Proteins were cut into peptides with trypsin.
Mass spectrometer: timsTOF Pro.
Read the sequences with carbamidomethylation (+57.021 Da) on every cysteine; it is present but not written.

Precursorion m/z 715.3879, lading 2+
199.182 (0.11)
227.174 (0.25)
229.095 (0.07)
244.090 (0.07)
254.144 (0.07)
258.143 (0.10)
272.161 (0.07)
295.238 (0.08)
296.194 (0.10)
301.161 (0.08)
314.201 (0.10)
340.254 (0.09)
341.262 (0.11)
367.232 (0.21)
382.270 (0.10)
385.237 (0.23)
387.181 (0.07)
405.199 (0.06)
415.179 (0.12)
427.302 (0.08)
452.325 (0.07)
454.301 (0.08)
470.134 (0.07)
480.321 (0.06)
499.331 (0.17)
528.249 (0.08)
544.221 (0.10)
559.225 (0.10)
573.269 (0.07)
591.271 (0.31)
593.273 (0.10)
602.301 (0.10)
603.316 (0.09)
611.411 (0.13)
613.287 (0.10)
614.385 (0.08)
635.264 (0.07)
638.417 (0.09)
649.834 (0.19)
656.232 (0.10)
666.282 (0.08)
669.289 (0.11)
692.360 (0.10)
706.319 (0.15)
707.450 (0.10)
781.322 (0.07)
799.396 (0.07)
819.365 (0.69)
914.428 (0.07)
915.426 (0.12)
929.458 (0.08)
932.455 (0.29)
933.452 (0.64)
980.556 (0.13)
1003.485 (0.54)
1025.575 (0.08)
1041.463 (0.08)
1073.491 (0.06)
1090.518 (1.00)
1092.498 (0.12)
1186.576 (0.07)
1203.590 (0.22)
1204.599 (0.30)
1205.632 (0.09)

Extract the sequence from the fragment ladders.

At charge 2+, a precursor m/z of 715.3879 gives a neutral mass of 1428.761 Da.

y ladder from the C-terminus, baseline water + proton = 19.018:
y(n) 405.199: +386.181 = residues not identified by this step
y(n) 591.271: +186.072 = W
y(n) 819.365: +228.094 = a mass that would fit D + L/I, or E + V, or M + P, or N + N
y(n) 932.455: +113.090 = L/I
y(n) 1003.485: +71.030 = A
y(n) 1090.518: +87.033 = S
y(n) 1203.590: +113.072 = L/I
How far from the last y ion to MH+? 226.18 = maybe L/I + L/I

Starting from a proton (1.007), the b series reads from the N-terminus:
b2 227.174: +226.167 = maybe L/I + L/I
b3 340.254: +113.080 = L/I
b(n) 611.411: +271.157 = residues not identified by this step
b(n) 1025.575: +414.164 = residues not identified by this step
Subtract the last b ion from the whole peptide (MH+, less water): 386.18 = residues not identified by this step

These steps get as far as <gap 226.167>LSAL<gap 228.094>W<gap 386.181>, leaving the gaps open. L is written for L/I.

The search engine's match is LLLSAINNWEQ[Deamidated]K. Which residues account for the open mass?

226.167 Da is LL, whose residues add up to 226.168.
228.094 Da is NN, whose residues add up to 228.086.
386.181 Da is EQ[Deamidated]K, whose residues add up to 386.180.
Its calculated mass is 1428.761 Da, and the precursor gives 1428.761.

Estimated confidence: fairly high, 95%
Ions assigned: 199.182 = a2 | 227.174 = b2 | 258.143 = y2-18 | 272.161 = internal LSA | 340.254 = b3 | 387.181 = y3-18 | 405.199 = y3 | 480.321 = b5-18 | 573.269 = y4-18 | 591.271 = y4 | 602.301 = y10(2+) | 611.411 = b6 | 649.834 = y11-18(2+) | 707.450 = b7-18 | 819.365 = y6 | 914.428 = y7-18 | 915.426 = y7-17 | 932.455 = y7 | 1003.485 = y8 | 1025.575 = b9 | 1073.491 = y9-17 | 1090.518 = y9 | 1186.576 = y10-17 | 1203.590 = y10 | 1204.599 = y10 M+1